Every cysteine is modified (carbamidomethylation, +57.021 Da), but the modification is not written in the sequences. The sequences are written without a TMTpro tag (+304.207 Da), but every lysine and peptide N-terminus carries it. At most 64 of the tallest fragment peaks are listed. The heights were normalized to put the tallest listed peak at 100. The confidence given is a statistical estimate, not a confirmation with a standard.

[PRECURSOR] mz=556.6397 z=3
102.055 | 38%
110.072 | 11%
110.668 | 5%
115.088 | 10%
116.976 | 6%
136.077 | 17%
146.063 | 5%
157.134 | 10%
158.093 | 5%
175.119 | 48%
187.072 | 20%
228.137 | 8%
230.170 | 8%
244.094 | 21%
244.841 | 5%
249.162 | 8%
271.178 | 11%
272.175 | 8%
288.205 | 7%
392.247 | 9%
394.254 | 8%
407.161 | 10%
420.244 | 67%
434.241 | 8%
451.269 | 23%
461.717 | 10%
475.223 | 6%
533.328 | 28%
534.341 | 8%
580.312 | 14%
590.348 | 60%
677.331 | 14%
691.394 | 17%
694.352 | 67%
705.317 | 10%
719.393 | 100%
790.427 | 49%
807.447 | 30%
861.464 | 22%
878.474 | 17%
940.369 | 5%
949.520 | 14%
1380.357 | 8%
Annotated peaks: 719.393 b4, 694.352 y5, 420.244 b1, 590.348 b3, 790.427 b5, 175.119 y1, 102.055 imm(E), 807.447 y6, 533.328 b2, 451.269 y3, 861.464 b6, 244.094 internal-NE, 187.072 internal-GE, 691.394 a4, 878.474 y7, 136.077 imm(Y), 580.312 y4, 949.520 y8, 677.331 y5-17, 271.178 y2-17, 407.161 internal-NEY, 392.247 a1, 434.241 y3-17, 228.137 internal-LN, 288.205 y2, 158.093 y1-17
Rank 1: DLGEAALNEYLR
Conf.: 99%
Calculated mass: 1666.8851 Da
Precursor error: +7.3 ppm
Matched intensity: 85%
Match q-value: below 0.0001
Source protein: Cytosolic 10-formyltetrahydrofolate dehydrogenase (Aldh1l1, Q8R0Y6)
Location: 883-894
Neutral mass: 1666.897 Da
Order not shown by the fragments: none

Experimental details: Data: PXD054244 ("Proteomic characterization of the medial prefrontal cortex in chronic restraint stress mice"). Sample organism: Mus musculus. Recorded for this sample: material: medial prefrontal cortex. The proteins had been digested by trypsin. MS used: Orbitrap Fusion Lumos.